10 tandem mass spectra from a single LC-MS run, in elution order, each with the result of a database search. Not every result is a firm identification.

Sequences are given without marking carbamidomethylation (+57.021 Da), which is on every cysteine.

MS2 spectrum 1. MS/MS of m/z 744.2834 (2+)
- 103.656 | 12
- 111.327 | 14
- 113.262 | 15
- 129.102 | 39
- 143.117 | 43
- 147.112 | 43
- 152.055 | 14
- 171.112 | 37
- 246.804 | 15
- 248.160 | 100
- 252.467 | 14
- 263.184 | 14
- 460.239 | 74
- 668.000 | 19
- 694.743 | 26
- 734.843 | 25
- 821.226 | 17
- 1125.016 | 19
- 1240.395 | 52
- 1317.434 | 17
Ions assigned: 129.102 [y1-H2O] | 143.117 [a2] | 147.112 [y1] | 171.112 [b2] | 248.160 [y2] | 694.743 [y12 2+] | 1240.395 [b11] | 1317.434 [y11]
Sequence: VAEDDEDDDVDTK + a sodium ion in place of a proton (+21.982 Da) (site open)
Confidence: tentative, 40%
Other candidates: -

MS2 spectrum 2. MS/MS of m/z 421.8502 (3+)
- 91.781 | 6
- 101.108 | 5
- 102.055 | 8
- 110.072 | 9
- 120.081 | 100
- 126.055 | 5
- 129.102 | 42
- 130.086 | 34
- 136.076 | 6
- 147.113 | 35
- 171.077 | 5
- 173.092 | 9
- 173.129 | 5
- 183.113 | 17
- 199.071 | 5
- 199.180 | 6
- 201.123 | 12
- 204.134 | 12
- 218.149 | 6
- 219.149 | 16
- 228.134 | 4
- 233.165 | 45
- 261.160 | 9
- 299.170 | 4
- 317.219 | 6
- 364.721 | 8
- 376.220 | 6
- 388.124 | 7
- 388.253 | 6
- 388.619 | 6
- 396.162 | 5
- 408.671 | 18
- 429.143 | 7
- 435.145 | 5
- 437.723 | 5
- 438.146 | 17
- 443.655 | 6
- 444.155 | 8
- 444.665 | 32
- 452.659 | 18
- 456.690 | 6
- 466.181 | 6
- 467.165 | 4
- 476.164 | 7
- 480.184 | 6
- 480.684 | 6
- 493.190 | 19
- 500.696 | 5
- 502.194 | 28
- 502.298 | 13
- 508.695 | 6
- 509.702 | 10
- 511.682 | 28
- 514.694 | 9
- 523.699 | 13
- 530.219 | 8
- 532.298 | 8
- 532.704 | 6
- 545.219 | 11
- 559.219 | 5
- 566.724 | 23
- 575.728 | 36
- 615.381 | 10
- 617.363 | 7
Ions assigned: 101.108 [immonium K] | 120.081 [immonium F] | 129.102 [y1-H2O] | 130.086 [y1-NH3] | 147.113 [y1] | 201.123 [y2-NH3] | 218.149 [y2] | 233.165 [a2] | 261.160 [b2] | 376.220 [y4] | 443.655 [y9-H2O 2+] | 452.659 [y9 2+] | 493.190 [y10-H2O 2+] | 502.194 [y10 2+] | 566.724 [y11-H2O 2+] | 575.728 [y11 2+]
Sequence: LFVSGACDASAK plus a calcium ion in place of two protons (+37.947 Da), site not determined
Confidence: fairly confident, 90%
Other candidates: -

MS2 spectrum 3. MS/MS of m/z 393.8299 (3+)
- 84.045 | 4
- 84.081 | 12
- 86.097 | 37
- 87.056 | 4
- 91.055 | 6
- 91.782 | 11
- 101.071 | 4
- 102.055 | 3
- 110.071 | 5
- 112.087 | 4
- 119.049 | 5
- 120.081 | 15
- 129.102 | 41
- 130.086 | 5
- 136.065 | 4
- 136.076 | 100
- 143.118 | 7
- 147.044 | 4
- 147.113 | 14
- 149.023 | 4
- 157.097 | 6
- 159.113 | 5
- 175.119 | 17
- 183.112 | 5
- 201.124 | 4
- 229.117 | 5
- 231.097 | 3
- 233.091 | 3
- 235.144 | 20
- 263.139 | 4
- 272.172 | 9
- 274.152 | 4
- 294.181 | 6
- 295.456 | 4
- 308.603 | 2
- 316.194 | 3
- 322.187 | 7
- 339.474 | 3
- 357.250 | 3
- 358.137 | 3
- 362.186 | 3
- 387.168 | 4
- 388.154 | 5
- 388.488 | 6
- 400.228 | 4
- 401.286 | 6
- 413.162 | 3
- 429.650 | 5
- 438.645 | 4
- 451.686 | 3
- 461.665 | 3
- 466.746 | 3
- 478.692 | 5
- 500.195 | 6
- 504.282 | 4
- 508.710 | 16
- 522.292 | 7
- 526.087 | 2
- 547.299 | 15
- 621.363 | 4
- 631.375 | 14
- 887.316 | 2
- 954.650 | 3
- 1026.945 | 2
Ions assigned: 84.045 [immonium E-H2O] | 87.056 [immonium N] | 101.071 [immonium Q] | 102.055 [immonium E] | 112.087 [immonium R-NH3] | 120.081 [immonium F] | 136.076 [immonium Y] | 175.119 [y1] | 322.187 [y2] | 339.474 [y8 3+] | 387.168 [y6 2+] | 388.154 [parent-NH3 3+] | 388.488 [parent-NH3 3+ iso1] | 451.686 [y7 2+] | 500.195 [y8-NH3 2+] | 508.710 [y8 2+]
Sequence: YNEAQVDFR with a calcium ion in place of two protons (+37.947 Da); the site is not settled
Confidence: doubtful, 35%
Other candidates: -

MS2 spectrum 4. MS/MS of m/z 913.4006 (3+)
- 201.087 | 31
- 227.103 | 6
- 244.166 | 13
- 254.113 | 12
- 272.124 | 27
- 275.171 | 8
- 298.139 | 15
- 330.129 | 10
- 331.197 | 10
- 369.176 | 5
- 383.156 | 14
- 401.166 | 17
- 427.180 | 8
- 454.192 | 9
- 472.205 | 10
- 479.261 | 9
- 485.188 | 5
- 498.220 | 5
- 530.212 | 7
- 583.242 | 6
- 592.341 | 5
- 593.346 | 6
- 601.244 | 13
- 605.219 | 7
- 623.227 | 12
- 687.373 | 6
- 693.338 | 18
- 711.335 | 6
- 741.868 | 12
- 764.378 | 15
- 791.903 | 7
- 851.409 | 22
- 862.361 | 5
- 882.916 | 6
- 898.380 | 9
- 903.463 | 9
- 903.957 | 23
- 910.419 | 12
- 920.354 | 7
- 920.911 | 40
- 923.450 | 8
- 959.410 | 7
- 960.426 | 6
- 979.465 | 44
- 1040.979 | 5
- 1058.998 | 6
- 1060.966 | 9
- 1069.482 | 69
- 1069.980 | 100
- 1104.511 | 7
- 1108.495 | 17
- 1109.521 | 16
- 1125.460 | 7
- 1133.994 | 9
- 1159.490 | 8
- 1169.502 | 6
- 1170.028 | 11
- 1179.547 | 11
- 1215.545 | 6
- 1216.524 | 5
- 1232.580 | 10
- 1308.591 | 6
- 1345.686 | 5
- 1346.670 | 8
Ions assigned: 201.087 [b2] | 227.103 [int. EP] | 244.166 [y2] | 254.113 [b3-H2O] | 272.124 [b3] | 298.139 [int. AEP] | 330.129 [int. EAE] | 331.197 [y3] | 369.176 [int. AEPA] | 383.156 [b4-H2O] | 401.166 [b4] | 427.180 [int. EAEP] | 454.192 [b5-H2O] | 472.205 [b5] | 583.242 [b6-H2O] | 601.244 [b6] | 693.338 [y7] | 764.378 [y8] | 851.409 [y9] | 898.380 [b9] | 920.911 [y20 2+] | 979.465 [y11] | 1060.966 [y23-NH3 2+] | 1069.482 [y23 2+] | 1069.980 [y23 2+ iso1] | 1108.495 [y12] | 1133.994 [y24 2+] | 1169.502 [b12] | 1179.547 [y13]
Sequence: EAAEAEPAEPSSPAAEAEGASASSTSSPK with a sodium ion in place of a proton (+21.982 Da); the site is not settled
Confidence: fairly confident, 90%
Other candidates: -

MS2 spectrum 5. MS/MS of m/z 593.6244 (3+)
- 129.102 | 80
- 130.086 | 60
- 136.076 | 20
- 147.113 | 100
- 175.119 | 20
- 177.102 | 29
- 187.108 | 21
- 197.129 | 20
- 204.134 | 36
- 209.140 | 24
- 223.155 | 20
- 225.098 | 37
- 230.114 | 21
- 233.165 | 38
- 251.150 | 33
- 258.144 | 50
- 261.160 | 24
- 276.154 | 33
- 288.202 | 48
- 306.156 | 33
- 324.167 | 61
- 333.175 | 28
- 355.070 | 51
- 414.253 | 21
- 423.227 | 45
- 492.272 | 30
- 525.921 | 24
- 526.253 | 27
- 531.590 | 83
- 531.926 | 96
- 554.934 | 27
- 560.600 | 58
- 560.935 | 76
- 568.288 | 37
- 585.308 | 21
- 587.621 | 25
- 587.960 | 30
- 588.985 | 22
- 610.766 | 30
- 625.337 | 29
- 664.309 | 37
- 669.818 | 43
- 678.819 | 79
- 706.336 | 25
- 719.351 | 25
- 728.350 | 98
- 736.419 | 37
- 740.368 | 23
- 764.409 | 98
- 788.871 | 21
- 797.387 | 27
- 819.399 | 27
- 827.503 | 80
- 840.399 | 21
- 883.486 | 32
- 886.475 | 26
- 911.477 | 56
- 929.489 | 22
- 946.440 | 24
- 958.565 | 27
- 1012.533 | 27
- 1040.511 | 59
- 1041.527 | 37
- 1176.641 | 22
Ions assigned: 129.102 [y1-H2O] | 130.086 [y1-NH3] | 147.113 [y1] | 187.108 [b2] | 204.134 [y2] | 324.167 [b3] | 333.175 [y3] | 531.590 [y16 3+] | 531.926 [y16 3+ iso1] | 560.600 [y17 3+] | 560.935 [y17 3+ iso1] | 587.621 [parent-H2O 3+] | 587.960 [parent-H2O 3+ iso1] | 610.766 [b13 2+] | 669.818 [y14-H2O 2+] | 678.819 [y14 2+] | 719.351 [y15-H2O 2+] | 728.350 [y15 2+] | 840.399 [y17 2+]
Sequence: VSHVSTGGGASLELLEGK and a calcium ion in place of two protons (+37.947 Da), position not fixed by the fragments
Confidence: fairly confident, 90%
Other candidates: -

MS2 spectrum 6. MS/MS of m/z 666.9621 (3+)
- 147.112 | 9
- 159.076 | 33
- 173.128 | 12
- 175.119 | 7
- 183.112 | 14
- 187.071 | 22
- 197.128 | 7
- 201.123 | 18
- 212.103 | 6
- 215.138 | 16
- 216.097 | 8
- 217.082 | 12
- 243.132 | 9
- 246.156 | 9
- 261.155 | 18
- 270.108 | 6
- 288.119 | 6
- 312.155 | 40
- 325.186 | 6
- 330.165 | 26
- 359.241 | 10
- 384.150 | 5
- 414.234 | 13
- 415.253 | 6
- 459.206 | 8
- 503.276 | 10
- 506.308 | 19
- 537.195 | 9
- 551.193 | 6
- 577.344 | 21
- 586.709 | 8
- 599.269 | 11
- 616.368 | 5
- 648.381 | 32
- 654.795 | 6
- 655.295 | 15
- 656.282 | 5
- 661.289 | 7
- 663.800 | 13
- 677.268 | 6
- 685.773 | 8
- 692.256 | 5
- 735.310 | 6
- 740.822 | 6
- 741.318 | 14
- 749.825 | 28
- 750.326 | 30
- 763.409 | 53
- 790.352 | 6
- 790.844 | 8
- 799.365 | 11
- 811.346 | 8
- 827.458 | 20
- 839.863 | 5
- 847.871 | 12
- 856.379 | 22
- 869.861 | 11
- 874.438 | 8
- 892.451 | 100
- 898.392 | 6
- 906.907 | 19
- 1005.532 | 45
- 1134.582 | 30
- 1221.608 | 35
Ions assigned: 147.112 [y1] | 159.076 [a2] | 187.071 [b2] | 261.155 [y2] | 270.108 [b3-H2O] | 288.119 [b3] | 325.186 [int. PNI] | 384.150 [b4-H2O] | 414.234 [y7 2+] | 503.276 [y4] | 616.368 [y5] | 654.795 [y12-H2O 2+] | 655.295 [y12-NH3 2+] | 661.289 [parent-NH3 3+] | 663.800 [y12 2+] | 740.822 [y14-H2O 2+] | 741.318 [y14-NH3 2+] | 749.825 [y14 2+] | 750.326 [y14 2+ iso1] | 790.352 [y15-H2O 2+] | 790.844 [y15-NH3 2+] | 799.365 [y15 2+] | 827.458 [y7] | 847.871 [y16-NH3 2+] | 856.379 [y16 2+] | 898.392 [y17-NH3 2+] | 906.907 [y17 2+]
Sequence: DATNVGDEGGFAPNILENK plus a calcium ion in place of two protons (+37.947 Da), site not determined
Confidence: fairly confident, 90%
Other candidates: -

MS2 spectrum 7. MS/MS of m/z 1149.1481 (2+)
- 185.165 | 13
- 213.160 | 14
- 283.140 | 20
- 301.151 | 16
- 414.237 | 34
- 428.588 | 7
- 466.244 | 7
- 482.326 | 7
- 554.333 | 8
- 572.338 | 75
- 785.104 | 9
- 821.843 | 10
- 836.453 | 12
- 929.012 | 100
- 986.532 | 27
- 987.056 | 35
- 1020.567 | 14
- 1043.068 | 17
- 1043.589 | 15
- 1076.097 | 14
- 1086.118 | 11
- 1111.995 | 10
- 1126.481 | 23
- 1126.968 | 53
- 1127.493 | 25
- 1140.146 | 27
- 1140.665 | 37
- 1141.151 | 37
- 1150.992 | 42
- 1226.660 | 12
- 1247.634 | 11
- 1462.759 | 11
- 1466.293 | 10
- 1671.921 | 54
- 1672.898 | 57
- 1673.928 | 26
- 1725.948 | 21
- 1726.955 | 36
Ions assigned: 185.165 [a2] | 213.160 [b2] | 301.151 [int. N[+0.9840]GK] | 554.333 [y5-H2O] | 572.338 [y5] | 836.453 [y14 2+] | 929.012 [y16 2+] | 986.532 [y17 2+] | 1043.068 [y18 2+] | 1076.097 [b19 2+] | 1140.146 [parent-H2O 2+] | 1247.634 [y10] | 1725.948 [b15] | 1726.955 [b15 iso1]
Sequence: LVIN[+0.9840]GKPITIFQERDPTNIK
Confidence: fairly confident, 90%
Other candidates: -
Mods: deamidation on N4
Formula: C104H173N27O31
Precursor error: +1.1 ppm
Bonds covered: 7 of 19

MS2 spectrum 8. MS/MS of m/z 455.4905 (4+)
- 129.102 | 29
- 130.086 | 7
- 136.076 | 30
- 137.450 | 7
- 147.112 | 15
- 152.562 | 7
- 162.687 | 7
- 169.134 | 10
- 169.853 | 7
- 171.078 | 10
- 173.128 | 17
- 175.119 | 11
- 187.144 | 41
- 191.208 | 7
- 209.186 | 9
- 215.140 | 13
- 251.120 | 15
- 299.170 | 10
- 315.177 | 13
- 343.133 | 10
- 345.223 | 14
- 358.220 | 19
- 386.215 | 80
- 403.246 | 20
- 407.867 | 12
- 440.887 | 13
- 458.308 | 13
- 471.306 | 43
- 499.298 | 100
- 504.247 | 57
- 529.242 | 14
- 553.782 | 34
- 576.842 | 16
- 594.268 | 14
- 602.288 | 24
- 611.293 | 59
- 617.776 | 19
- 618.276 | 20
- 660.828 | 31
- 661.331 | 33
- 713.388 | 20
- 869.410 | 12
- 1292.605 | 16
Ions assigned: 175.119 [y1] | 315.177 [b3] | 345.223 [y3] | 358.220 [a4] | 386.215 [b4] | 458.308 [y4] | 471.306 [a5] | 499.298 [b5] | 504.247 [y9 2+] | 553.782 [y10 2+] | 602.288 [y11-H2O 2+] | 611.293 [y11 2+] | 660.828 [y12 2+] | 661.331 [y12 2+ iso1] | 713.388 [b7]
Sequence: RTGAIVDVPVGEELLGR with a calcium ion in place of two protons (+37.947 Da) (unlocalised)
Confidence: fairly confident, 90%
Other candidates: -

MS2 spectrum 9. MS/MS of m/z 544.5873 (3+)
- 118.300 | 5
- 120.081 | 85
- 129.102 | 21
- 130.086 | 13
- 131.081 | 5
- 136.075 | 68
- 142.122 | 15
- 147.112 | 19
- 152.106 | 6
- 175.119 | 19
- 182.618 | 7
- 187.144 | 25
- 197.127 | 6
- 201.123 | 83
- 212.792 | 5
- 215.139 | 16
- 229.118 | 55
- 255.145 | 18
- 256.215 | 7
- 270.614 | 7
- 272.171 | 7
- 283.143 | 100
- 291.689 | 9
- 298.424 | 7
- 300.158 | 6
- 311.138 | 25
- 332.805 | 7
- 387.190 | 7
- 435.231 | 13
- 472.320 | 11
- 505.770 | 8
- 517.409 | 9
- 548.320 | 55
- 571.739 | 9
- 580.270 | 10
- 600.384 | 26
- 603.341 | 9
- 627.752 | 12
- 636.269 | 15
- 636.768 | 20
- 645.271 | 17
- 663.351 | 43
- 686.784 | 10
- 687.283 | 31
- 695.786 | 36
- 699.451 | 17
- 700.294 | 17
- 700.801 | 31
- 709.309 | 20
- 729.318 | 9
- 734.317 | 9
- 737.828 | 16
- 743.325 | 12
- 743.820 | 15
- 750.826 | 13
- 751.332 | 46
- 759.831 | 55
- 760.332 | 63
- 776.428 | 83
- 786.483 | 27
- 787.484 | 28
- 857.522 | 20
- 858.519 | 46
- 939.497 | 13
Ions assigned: 120.081 [immonium F] | 129.102 [y1-H2O] | 130.086 [y1-NH3] | 131.081 [y2 2+] | 147.112 [y1] | 187.144 [a2] | 197.127 [b2-H2O] | 215.139 [b2] | 580.270 [y10 2+] | 603.341 [y6] | 636.269 [y11-NH3 2+] | 636.768 [y11-NH3 2+ iso1] | 700.294 [y12-H2O 2+] | 700.801 [y12-NH3 2+] | 709.309 [y12 2+] | 750.826 [y13-H2O 2+] | 751.332 [y13-NH3 2+] | 759.831 [y13 2+] | 760.332 [y13 2+ iso1]
Sequence: LTEEEFIEGTLANK with a calcium ion in place of two protons (+37.947 Da); the site is not settled
Confidence: tentative, 40%
Other candidates: -

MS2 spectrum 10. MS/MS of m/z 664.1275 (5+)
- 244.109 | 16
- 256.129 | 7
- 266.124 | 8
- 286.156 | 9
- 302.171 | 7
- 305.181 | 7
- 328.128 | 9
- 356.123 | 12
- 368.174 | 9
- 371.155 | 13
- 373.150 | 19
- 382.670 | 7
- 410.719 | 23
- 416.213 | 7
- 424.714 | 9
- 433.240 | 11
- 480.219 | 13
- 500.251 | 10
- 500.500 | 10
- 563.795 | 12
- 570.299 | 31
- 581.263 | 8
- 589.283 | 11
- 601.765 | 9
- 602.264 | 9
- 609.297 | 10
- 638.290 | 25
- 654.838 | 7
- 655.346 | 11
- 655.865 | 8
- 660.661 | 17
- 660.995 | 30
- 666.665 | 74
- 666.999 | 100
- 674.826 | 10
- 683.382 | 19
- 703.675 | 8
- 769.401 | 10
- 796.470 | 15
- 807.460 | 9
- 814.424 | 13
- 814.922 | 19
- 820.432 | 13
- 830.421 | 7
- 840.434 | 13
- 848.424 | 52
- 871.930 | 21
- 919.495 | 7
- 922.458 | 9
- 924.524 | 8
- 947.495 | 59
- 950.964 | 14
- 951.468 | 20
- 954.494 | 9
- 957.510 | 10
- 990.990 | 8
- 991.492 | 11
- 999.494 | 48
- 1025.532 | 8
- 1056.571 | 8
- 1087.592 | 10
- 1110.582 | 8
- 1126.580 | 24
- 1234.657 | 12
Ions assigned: 244.109 [int. WG] | 256.129 [int. TGP] | 266.124 [int. HQ] | 286.156 [int. VW] | 305.181 [y3] | 368.174 [b7 2+] | 371.155 [int. PGTN[+0.9840]] | 373.150 [int. WGE] | 416.213 [y4-NH3] | 424.714 [b8 2+] | 433.240 [y4] | 480.219 [b4] | 570.299 [y5] | 581.263 [b5] | 638.290 [b6] | 666.665 [y18 3+] | 666.999 [y18 3+ iso1] | 683.382 [y6] | 796.470 [y7] | 814.424 [y14 2+] | 814.922 [y14 2+ iso1] | 820.432 [a8] | 830.421 [b8-H2O] | 848.424 [b8] | 871.930 [y15 2+] | 919.495 [a9] | 922.458 [y16 2+] | 924.524 [y8] | 947.495 [b9] | 950.964 [y17 2+] | 951.468 [y17 2+ iso1] | 990.990 [y18-NH3 2+] | 991.492 [y18-NH3 2+ iso1] | 999.494 [y18 2+] | 1087.592 [y9] | 1234.657 [y10]
Sequence: VDHQTGPIVWGEPGTN[+0.9840]GQHAFYQLIHQGTK
Confidence: confident, 98%
Other candidates: -
Mods: deamidation on N16
Formula: C149H218N42O45
Precursor error: -1.5 ppm
Bonds covered: 19 of 29

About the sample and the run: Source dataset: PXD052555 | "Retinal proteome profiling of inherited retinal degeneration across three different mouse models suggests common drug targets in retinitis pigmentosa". The sample derives from Mus musculus. Retinal proteomes of inherited retinal degeneration mouse models were compared with age- and sex-matched wild-type mice to find shared disease pathways and possible drug targets in retinitis pigmentosa. This set holds the rd10 cohort reared in darkness to postnatal day 28, then moved to cyclic light and sampled at postnatal day 38, with 6 rd10 and 6 wild-type retinas analysed by data-dependent acquisition. Conditions of this sample: material: retina; genotype: wild type; health: healthy; time: postnatal day 38; setting: dark rearing to postnatal day 28, then cyclic light rearing for 9 days; sex: female. Proteolytic enzyme: trypsin. Instrument: Q Exactive; fragmentation: HCD.